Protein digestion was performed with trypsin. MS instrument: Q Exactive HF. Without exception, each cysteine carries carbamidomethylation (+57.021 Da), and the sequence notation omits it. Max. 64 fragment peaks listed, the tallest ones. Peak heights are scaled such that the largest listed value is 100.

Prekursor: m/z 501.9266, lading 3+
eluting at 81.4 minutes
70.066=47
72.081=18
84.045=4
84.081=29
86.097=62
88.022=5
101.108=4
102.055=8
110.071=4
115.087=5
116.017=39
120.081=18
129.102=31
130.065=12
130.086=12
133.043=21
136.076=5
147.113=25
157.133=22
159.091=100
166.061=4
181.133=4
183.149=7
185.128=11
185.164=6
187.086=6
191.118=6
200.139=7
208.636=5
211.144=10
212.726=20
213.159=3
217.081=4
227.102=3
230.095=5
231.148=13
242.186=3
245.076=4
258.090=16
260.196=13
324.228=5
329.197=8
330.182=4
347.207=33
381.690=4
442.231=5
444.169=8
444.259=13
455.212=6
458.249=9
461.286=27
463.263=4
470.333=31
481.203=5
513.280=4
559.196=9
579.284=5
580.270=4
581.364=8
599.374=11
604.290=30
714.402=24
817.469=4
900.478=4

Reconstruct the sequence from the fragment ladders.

A neutral mass of 1502.758 Da follows from the precursor at m/z 501.9266 with charge 3+.

For the y series, read from the C-terminus and start from water plus a proton (19.018):
y1 147.113: +128.095 = K
y2 260.196: +113.083 = L/I
y4 470.333: +210.137 = maybe L/I + P; order not shown
y5 599.374: +129.041 = E
y6 714.402: +115.028 = D
y7 900.478: +186.076 = W
Going from the last y ion to the whole peptide (MH+): 603.29 = unidentified residues

b series read N-terminus first; origin at a proton (1.007):
b2 200.139: +199.132 = maybe A + K; order not shown
b3 347.207: +147.068 = F
b4 444.259: +97.052 = P
b5 604.290: +160.031 = C(+57.02)

The steps fix [199.132 Da]FPCWDE[210.137 Da]LK, where a mass stands for residues that they leave open. I and L are not distinguished.

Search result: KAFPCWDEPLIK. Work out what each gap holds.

199.132 = KA (calculated 199.132)
210.137 = PL (calculated 210.137)
Its calculated mass is 1502.759 Da, and the precursor gives 1502.758.

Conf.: 0.99
Fragment matches: Imm-W 159.091, Imm-L/I 86.097, Imm-P 70.066, b3 347.207, y1-H2O 129.102, y4 470.333, b5 604.290, Imm-K-NH3 84.081, y1 147.113, y6 714.402, Imm-C(cam) 133.043, Imm-F 120.081, int PC 258.090, b4 444.259, y2 260.196, y1-NH3 130.086, y5 599.374, int PL 211.144, int PCWD 559.196, y5-H2O 581.364, int PCW 444.169, Imm-E 102.055, b3-H2O 329.197, b2 200.139, int PL-CO 183.149, int DEPL 455.212, y7-NH3(2+) 442.231, int PC-CO 230.095, int PLI 324.228, y9(2+) 579.284, a1 101.108, int DE 245.076, b3-NH3 330.182, y7 900.478, Imm-E-H2O 84.045, int DE-CO 217.081, int EP 227.102, y2-H2O 242.186